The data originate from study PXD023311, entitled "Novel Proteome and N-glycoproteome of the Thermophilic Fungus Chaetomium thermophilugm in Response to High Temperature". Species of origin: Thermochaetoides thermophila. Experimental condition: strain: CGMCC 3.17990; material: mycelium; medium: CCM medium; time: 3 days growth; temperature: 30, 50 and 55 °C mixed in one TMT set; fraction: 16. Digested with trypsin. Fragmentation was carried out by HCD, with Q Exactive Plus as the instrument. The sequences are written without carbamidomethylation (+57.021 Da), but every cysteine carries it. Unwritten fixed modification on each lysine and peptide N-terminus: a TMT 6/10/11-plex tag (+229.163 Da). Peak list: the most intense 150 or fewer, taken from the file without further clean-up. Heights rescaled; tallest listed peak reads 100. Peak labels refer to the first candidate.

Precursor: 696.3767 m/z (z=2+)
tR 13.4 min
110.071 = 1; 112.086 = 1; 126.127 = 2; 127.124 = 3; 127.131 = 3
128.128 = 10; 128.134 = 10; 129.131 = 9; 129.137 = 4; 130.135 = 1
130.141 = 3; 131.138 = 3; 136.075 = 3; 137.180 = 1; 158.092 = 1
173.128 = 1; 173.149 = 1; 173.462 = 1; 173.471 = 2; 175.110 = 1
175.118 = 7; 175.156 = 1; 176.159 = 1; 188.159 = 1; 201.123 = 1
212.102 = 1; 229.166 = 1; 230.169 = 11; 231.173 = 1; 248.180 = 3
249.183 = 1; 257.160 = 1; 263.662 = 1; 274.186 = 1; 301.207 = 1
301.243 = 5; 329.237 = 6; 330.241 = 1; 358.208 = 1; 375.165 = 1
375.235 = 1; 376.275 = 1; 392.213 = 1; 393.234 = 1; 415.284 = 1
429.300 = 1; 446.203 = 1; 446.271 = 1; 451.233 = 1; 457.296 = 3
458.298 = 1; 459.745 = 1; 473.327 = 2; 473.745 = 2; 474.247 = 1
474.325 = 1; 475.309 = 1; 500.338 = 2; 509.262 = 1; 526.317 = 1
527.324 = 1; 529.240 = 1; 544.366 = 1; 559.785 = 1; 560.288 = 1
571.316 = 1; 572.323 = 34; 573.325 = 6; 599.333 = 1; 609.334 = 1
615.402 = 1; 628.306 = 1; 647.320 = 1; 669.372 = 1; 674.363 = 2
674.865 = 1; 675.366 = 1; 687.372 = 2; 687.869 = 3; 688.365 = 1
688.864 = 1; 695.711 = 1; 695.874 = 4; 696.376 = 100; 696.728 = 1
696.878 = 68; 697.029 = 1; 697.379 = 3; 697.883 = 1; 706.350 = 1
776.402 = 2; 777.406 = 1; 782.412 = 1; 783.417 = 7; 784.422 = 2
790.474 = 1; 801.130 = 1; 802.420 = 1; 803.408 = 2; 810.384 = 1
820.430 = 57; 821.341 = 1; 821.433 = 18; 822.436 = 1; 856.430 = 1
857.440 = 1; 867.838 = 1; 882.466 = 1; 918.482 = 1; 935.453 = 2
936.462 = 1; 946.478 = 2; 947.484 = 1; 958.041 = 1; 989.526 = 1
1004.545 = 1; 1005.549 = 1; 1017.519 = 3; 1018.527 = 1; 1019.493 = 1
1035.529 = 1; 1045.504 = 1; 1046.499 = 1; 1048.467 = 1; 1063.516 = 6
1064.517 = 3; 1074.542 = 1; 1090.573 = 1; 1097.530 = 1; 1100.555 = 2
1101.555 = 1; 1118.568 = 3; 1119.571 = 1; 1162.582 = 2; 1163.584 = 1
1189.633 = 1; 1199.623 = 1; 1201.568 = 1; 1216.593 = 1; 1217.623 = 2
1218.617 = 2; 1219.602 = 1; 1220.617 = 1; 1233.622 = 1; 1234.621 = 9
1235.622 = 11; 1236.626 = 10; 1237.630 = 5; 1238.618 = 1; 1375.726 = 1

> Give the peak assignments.
175.118: y1+; 274.186: y2+; 375.235: y3+; 446.271: y4+; 609.334: y5+; 820.430: y7+; 935.453: y8+; 1063.516: y9+; 329.237: b1+; 457.296: b2+; 572.323: b3+; 669.372: b4+; 783.417: b5+; 946.478: b6+; 1017.519: b7+; 1118.568: b8+; 1217.623: b9+; 158.092: y1-NH3+; 257.160: y2-NH3+; 358.208: y3-NH3+; 706.350: y6-NH3+; 802.420: y7-H2O+; 803.408: y7-NH3+; 1045.504: y9-H2O+; 1100.555: b8-H2O+; 1199.623: b9-H2O+; 301.243: a1+; 429.300: a2+; 918.482: a6+; 989.526: a7+; 1090.573: a8+; 1189.633: a9+; 687.372: prec-H2O++; 687.869: prec-NH3++; 696.376: prec++; 173.128: internal TV-CO; 201.123: internal TV; 212.102: internal PN; 375.165: internal PNY; 446.203: internal PNYA; 112.086: imm. R-NH3; 136.075: imm. Y; 230.169: intact tag; 126.127: reporter; 127.124: reporter; 127.131: reporter; 128.128: reporter; 128.134: reporter; 129.131: reporter; 129.137: reporter; 130.135: reporter; 130.141: reporter; 131.138: reporter; 231.173: intact tag isotope; 330.241: b1+ isotope; 458.298: b2+ isotope; 573.325: b3+ isotope; 688.365: prec-NH3++ isotope; 688.864: prec-NH3++ 2nd isotope; 696.878: prec++ isotope; 697.379: prec++ 2nd isotope; 697.883: prec++ 3rd isotope; 784.422: b5+ isotope; 821.433: y7+ isotope; 822.436: y7+ 2nd isotope; 936.462: y8+ isotope; 947.484: b6+ isotope; 1018.527: b7+ isotope; 1064.517: y9+ isotope; 1101.555: b8-H2O+ isotope; 1119.571: b8+ isotope; 1218.617: b9+ isotope

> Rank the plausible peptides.
VQDPNYATVR (high)

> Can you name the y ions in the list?
y1, y2, y3, y4, y5, y7, y8 and y9.

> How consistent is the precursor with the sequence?
Error in ppm: -1.4 (calculated m/z 696.3777).

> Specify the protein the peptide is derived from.
NADH dehydrogenase [ubiquinone] flavoprotein 1, mitochondrial (CTHT_0040970, G0SA46, Chaetomium thermophilum), residues 44 to 53.

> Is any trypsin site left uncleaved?
There are none.